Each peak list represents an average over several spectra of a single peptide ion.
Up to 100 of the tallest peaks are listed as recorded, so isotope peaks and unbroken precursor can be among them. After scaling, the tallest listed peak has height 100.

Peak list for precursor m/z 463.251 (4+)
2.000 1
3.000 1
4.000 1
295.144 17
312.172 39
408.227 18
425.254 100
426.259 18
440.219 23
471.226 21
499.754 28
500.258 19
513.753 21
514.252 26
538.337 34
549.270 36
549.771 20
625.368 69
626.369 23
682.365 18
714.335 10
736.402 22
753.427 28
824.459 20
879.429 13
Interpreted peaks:
- y2, 312.172
- y3, 425.254
- y4, 538.337
- y5, 625.368
- y6, 753.427
- y7, 824.459
- b4, 471.226
- b8, 879.429
- b8(2+), 440.219
- b9(2+), 513.753
- b10(2+), 549.270
- y2-NH3, 295.144
- y3-NH3, 408.227
- y6-NH3, 736.402
- y3 13C, 426.259
- b9(2+) 13C, 514.252
- b10(2+) 13C, 549.771
- y5 13C, 626.369
Peptide: GLHYLHTGFAQSIIHR
Confidence: 99%
Chemical formula: C85H128N26O21
Calculated mass: 1848.9747 Da
Bonds covered: 8 of 15

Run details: The sample was taken from Zea mays. Fragment ions were generated by CID.